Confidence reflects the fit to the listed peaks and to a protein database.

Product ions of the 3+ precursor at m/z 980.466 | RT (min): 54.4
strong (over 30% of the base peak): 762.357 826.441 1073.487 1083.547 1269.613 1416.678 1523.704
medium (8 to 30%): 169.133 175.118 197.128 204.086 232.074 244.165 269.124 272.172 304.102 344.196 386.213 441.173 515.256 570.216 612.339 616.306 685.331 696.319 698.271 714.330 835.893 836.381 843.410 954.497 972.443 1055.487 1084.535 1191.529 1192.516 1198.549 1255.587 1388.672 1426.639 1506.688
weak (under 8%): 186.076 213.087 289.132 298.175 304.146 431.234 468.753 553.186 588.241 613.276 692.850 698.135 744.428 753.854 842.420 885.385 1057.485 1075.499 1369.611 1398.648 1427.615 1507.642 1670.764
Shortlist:
#1 AC[Carbamidomethyl]KPDLSAETPVFPGNGDEQPLTENPR - 99%
Modifications: carbamidomethylation on C2
Formula: C125H195N35O45S
Monoisotopic mass: 2938.3767 Da
Cleavages seen: 19 of 26
Fragment ions:
| m/z | ion |
|---|---|
| 169.133 | int PV-CO |
| 175.118 | y_1 |
| 197.128 | int PV |
| 213.087 | int PD |
| 232.074 | b_2 |
| 269.124 | int PGN |
| 272.172 | y_2 |
| 289.132 | int C[Carbamidomethyl]K |
| 298.175 | int TPV |
| 344.196 | int PVF |
| 386.213 | y_3 |
| 441.173 | int PGNGD |
| 468.753 | y_8-H2O^2 |
| 515.256 | y_4 |
| 570.216 | int PGNGDE |
| 616.306 | y_5 |
| 685.331 | b_6 |
| 753.854 | y_14-NH3^2 |
| 762.357 | y_14^2 |
| 826.441 | y_7 |
| 835.893 | y_15^2 |
| 843.410 | b_8 |
| 954.497 | y_8 |
| 972.443 | b_9 |
| 1055.487 | b_10-H2O |
| 1057.485 | b_20^2 |
| 1073.487 | b_10 |
| 1075.499 | y_20-H2O^2 |
| 1083.547 | y_9 |
| 1198.549 | y_10 |
| 1255.587 | y_11 |
| 1269.613 | b_12 |
| 1369.611 | y_12 |
| 1398.648 | b_13-H2O |
| 1416.678 | b_13 |
| 1426.639 | y_13 |
| 1506.688 | y_14-NH3 |
| 1523.704 | y_14 |
| 1670.764 | y_15 |

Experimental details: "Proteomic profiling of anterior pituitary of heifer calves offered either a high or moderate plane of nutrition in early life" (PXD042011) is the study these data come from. The sample derives from Bos taurus. The sample: material: anterior pituitary; time: 21 weeks of age. Digested with trypsin. Spectra from Q Exactive HF, fragmentation method HCD.